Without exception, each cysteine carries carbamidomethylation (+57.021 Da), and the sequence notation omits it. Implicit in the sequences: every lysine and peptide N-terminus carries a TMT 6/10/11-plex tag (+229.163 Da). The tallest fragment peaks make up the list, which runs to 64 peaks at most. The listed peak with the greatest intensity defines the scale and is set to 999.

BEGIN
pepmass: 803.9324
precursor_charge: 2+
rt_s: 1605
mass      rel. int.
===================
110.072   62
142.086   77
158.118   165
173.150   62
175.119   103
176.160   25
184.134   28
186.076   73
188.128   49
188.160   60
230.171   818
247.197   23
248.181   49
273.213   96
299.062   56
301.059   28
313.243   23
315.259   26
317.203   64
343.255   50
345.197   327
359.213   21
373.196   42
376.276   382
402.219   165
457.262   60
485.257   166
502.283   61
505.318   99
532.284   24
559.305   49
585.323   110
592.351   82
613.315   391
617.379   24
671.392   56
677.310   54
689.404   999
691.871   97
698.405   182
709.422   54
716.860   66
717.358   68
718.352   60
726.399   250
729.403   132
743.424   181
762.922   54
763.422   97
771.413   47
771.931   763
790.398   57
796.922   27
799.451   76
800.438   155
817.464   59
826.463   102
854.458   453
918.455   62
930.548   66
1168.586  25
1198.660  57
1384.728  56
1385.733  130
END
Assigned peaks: 376.276 [y1] | 505.318 [y2] | 592.351 [y3] | 689.404 [y4] | 817.464 [y5] | 930.548 [y6] | 345.197 [b1] | 402.219 [b2] | 677.310 [b4] | 790.398 [b5] | 918.455 [b6] | 671.392 [y4-H2O] | 799.451 [y5-H2O] | 800.438 [y5-NH3] | 457.262 [y6-NH3^2] | 1198.660 [y9-CH4SO] | 485.257 [b3-CH4SO] | 613.315 [b4-CH4SO] | 726.399 [b5-CH4SO] | 854.458 [b6-CH4SO] | 317.203 [a1] | 771.931 [p-CH4SO^2] | 230.171 [tag ion]
Leading candidate: DGM[Oxidation]QLQPSEK (confidence 99%)
Formula: C62[13C]8H117N15[15N]2O23S; Monoisotopic mass: 1605.8438 Da; Share of listed intensity explained: 67%; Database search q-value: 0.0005; Protein match: Obscurin (Obscn, A2AAJ9); Protein positions: 2367-2376; Species: Mus musculus; Observed mass: 1605.850 Da; Order not fixed by the main ion series: M3-Q4

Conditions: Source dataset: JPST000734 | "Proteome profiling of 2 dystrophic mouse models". Sample organism: Mus musculus. Experimental condition: strain: C57BL/6 background; material: tibialis anterior muscle; health: mixed: healthy and Duchenne muscular dystrophy models; time: 16 weeks of age; multiplexed genotypes: wild type, mdx, mdx52 (3 mice each); fraction: IEF fraction 34. The digesting enzyme was trypsin. Tandem mass spectra were obtained on Q Exactive by means of HCD fragmentation.